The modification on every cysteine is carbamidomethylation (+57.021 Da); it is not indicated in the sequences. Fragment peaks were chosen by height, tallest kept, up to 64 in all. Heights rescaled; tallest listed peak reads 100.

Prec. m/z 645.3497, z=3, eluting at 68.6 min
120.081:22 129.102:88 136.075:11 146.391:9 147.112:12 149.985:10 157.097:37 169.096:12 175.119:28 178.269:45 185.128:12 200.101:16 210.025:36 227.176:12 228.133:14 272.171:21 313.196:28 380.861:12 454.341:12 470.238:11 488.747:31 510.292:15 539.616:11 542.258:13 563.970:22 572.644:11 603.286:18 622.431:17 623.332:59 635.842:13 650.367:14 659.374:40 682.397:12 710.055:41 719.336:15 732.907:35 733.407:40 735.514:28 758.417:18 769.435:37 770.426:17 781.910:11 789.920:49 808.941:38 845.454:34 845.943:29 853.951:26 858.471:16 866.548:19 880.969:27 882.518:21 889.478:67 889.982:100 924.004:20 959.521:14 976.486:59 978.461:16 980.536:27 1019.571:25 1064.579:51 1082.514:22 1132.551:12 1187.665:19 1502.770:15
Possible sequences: {"[Carbamyl]-IAQNFGLQHLSSGHLLR": "85%", "something else": "15%"}
Theoretical neutral mass: 1933.0282 Da | Mass error: -0.5 ppm | Matched intensity: 44% | Bonds covered: 10 of 16 | Taxon: Mus musculus | Stretches of unproven order: G6-Q8, S12-L16
Fragment annotation:
y1 +R: 175.12
y6: 682.40
y7 +S: 769.44
y8 +L: 882.52
y9 +H: 1019.57
y9(2+): 510.29
y12(2+) +GLQ: 659.37
y13(2+) +F: 732.91
y14(2+) +N: 789.92
y15(2+) +Q: 853.95
y16(2+) +A: 889.48
b1 +[Carbamyl]-I: 157.10
b2 +A: 228.13
b4 +QN: 470.24
y12-18(2+): 650.37
y15-17(2+): 845.45
y16-17(2+): 880.97
a1: 129.10
imm. F: 120.08
y13(2+) M+1: 733.41
y16(2+) M+1: 889.98

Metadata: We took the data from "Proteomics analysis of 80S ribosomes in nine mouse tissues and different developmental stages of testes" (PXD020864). Material from Mus musculus was analysed. Peptides were generated by digestion with trypsin. Instrument: Orbitrap Fusion Lumos, HCD.